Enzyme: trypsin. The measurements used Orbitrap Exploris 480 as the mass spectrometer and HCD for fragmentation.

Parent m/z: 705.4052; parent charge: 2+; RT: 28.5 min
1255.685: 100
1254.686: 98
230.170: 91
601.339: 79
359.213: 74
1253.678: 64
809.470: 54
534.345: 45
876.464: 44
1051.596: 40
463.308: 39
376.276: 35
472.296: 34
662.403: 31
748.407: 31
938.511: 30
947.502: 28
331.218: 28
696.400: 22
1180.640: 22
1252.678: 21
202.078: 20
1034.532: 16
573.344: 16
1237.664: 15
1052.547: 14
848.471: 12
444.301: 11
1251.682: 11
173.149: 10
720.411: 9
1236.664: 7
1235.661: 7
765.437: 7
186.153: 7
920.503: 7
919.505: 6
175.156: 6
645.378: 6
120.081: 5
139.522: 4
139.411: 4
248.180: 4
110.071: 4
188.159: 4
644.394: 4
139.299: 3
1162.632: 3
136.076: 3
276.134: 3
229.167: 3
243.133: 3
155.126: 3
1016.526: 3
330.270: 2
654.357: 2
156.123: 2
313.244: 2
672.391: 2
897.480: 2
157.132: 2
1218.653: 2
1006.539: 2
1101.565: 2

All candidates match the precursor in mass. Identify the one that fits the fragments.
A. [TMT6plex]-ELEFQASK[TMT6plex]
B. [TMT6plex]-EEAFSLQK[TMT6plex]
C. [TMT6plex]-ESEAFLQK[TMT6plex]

[TMT6plex]-ELEFQASK[TMT6plex], choice A. Matched ions (b and y): 14 for A, 4 for B and 4 for C.

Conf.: 99%
Labelled peaks: imm F (120.081), cleaved tag (230.170), int LE (243.133), int FQ (276.134), a1 (331.218), b1 (359.213), y1 (376.276), a2 (444.301), y2 (463.308), b2 (472.296), y3 (534.345), a3 (573.344), b3 (601.339), y4-H2O (644.394), y4-NH3 (645.378), y4 (662.403), p-H2O²⁺ (696.400), a4 (720.411), b4 (748.407), y5 (809.470), a5 (848.471), b5 (876.464), a6 (919.505), y6-H2O (920.503), y6 (938.511), b6 (947.502), a7 (1006.539), b7-H2O (1016.526), b7 (1034.532), y7 (1051.596)